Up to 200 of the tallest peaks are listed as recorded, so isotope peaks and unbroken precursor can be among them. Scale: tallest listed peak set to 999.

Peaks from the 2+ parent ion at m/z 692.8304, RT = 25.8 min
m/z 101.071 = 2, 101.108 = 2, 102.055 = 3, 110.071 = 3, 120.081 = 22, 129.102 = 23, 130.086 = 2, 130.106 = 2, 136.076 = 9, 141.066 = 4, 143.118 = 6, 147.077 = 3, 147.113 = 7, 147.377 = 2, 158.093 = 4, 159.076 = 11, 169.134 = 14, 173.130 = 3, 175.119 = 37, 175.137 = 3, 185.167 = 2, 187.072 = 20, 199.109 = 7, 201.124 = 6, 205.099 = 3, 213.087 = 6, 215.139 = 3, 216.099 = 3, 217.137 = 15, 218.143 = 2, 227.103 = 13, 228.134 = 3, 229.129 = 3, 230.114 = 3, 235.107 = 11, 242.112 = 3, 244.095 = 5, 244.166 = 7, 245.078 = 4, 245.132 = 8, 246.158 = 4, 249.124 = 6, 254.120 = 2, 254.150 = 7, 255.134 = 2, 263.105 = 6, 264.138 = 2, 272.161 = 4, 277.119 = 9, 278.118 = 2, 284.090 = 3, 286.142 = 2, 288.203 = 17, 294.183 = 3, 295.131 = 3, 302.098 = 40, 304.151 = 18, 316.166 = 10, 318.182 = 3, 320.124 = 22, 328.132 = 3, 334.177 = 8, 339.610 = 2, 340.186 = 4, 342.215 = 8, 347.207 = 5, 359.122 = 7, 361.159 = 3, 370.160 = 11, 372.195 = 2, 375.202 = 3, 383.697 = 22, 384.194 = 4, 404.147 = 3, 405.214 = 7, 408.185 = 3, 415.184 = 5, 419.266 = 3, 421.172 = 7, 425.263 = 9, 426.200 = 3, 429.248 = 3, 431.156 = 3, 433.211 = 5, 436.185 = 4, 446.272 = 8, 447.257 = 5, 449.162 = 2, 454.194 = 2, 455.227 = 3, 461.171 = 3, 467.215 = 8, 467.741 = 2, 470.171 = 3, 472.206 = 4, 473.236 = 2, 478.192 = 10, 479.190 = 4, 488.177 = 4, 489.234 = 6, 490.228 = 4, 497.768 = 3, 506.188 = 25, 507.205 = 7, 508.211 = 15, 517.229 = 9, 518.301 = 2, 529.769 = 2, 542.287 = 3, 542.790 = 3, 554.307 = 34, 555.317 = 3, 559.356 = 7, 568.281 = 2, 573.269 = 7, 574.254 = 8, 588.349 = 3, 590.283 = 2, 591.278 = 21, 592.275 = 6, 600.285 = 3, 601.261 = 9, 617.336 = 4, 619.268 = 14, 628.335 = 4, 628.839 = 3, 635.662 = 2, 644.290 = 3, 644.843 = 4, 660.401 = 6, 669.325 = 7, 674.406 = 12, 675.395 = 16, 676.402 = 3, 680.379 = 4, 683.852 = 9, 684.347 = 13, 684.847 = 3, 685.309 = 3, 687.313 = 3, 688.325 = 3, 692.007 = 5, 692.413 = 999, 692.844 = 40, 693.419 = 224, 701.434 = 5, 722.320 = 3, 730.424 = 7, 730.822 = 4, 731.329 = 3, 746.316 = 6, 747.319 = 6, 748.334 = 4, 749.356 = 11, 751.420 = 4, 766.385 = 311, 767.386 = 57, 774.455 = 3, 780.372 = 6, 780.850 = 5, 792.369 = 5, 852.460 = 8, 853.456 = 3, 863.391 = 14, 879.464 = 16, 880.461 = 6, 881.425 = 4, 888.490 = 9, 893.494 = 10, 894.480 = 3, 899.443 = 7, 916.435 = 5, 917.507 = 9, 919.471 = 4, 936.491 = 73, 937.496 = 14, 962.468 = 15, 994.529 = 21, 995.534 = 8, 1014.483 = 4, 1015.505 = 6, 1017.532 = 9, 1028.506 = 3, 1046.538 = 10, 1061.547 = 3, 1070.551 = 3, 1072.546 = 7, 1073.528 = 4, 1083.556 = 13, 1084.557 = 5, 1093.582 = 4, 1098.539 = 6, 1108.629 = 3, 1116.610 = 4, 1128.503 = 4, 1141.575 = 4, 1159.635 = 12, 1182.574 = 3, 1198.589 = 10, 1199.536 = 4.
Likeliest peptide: GEDFGIPDEHIR, probability 99%
Modified residues: none
Elemental formula: C60H89N17O21
Precursor mass error: +3.1 ppm
Explained intensity: 31%
Bonds covered: 10 of 11
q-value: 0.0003
Source protein: Na(+)-translocating NADH-quinone reductase subunit F (nqrF, F0RB60)
Location: 418-429
Species: Cellulophaga lytica
Specificity: one end was not made by the enzyme
Peak labels:
ion	m/z
immonium E	102.055
immonium H	110.071
immonium F	120.081
y1-17	158.093
a2	159.076
y1	175.119
b2	187.072
internal FG	205.099
internal PD	213.087
internal DF-28	235.107
internal ED	245.078
internal DF	263.105
b3-18	284.090
y2	288.203
b3	302.098
internal FGI	318.182
internal DFG	320.124
y6^2	383.697
a4	421.172
y3	425.263
b4-18	431.156
internal DFGI	433.211
b4	449.162
a5	478.192
internal PDEH	479.190
b5-18	488.177
b5	506.188
y9^2	542.287
y9^2 isotope	542.790
y4	554.307
y10-17^2	591.278
internal PDEHI	592.275
b6-18	601.261
b6	619.268
y5	669.325
y6-17	749.356
y6	766.385
y6 isotope	767.386
y7	879.464
y7 isotope	880.461
y8-17	919.471
y8	936.491
y8 isotope	937.496
y9	1083.556
y9 isotope	1084.557
y10	1198.589

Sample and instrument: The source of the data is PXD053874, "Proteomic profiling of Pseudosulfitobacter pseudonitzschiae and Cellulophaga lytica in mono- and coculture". Organisms in this study: Cellulophaga lytica and Pseudosulfitobacter pseudonitzschiae. Sample conditions: material: cells from agar colonies; medium: RMAR agar (1.2% agar). Protein cleavage by trypsin. Spectra from Orbitrap Exploris 480, fragmentation method HCD.